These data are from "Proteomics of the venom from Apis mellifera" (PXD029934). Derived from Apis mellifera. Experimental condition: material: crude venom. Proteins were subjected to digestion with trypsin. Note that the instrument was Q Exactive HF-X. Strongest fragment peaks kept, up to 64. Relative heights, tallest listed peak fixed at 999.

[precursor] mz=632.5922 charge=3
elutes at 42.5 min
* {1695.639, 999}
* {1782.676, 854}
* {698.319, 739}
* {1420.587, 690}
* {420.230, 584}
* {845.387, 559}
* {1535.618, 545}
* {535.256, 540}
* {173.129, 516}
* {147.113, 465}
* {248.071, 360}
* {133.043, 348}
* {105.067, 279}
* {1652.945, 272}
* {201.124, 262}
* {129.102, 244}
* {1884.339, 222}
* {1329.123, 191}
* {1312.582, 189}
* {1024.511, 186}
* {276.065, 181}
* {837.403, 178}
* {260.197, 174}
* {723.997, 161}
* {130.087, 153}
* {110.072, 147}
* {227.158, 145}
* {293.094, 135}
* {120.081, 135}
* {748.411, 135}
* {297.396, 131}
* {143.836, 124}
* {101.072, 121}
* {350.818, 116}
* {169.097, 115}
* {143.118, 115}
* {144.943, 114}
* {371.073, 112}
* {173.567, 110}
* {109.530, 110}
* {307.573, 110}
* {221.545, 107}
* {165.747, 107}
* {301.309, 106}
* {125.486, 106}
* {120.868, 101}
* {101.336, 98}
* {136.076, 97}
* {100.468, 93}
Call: LSC[+57.0215]DC[+57.0215]DDK[+57.0215]FYDC[+57.0215]LK
P(correct): 30%
Not ruled out: LSC[+57.0215]DC[+57.0215]D[+57.0215]DKFYDC[+57.0215]LK - 20%; LSC[+57.0215]DC[+57.0215]DD[+57.0215]KFYDC[+57.0215]LK - 20%; LSC[+57.0215]D[+57.0215]C[+57.0215]DDKFYDC[+57.0215]LK - 5%
The doubt is over which residue is modified.
Precursor neutral mass: 1894.755 Da
Matched peaks, taking the likeliest candidate: [(147.113, "y1"), (260.197, "y2"), (420.230, "y3"), (535.256, "y4"), (698.319, "y5"), (845.387, "y6"), (1420.587, "y10"), (1535.618, "y11"), (1695.639, "y12"), (1782.676, "y13"), (201.124, "b2"), (129.102, "y1-H2O"), (130.087, "y1-NH3"), (173.129, "a2"), (248.071, "int(SC[+57.0215])"), (276.065, "int(C[+57.0215]D)"), (120.081, "immonium F"), (133.043, "immonium C(cam)"), (136.076, "immonium Y")]